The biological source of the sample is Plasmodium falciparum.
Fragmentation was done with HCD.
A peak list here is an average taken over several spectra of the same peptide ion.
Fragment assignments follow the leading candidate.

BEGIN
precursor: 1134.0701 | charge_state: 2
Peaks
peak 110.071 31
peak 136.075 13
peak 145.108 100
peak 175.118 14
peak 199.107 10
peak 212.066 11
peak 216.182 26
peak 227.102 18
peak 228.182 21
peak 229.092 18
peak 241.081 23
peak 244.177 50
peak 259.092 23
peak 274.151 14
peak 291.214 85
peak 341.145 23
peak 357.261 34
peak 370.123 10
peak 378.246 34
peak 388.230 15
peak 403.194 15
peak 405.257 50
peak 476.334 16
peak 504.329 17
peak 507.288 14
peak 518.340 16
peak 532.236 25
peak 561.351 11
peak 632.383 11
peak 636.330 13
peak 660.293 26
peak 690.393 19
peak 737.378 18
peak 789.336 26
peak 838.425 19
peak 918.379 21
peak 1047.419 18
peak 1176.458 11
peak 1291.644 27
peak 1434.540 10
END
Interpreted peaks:
* 291.214 = y1
* 405.257 = y2
* 518.340 = y3
* 632.383 = y4
* 244.177 = b1
* 357.261 = b2
* 504.329 = b3
* 561.351 = b4
* 690.393 = b5
* 388.230 = y2-NH3
* 216.182 = a1
* 476.334 = a3
* 145.108 = cleaved tag
Top candidate: [+144.1021]-VLFGEC[+57.0215]TLDNNNNNINK[+144.1021]
Confidence: 0.99
PTMs: an iTRAQ 4-plex tag on the N-terminus, carbamidomethylation on C6 and an iTRAQ 4-plex tag on K17 | Theoretical neutral mass: 2266.1256 Da | Protein: Guanylate cyclase alpha (GCalpha, Q8IHY1) | Organism: Plasmodium falciparum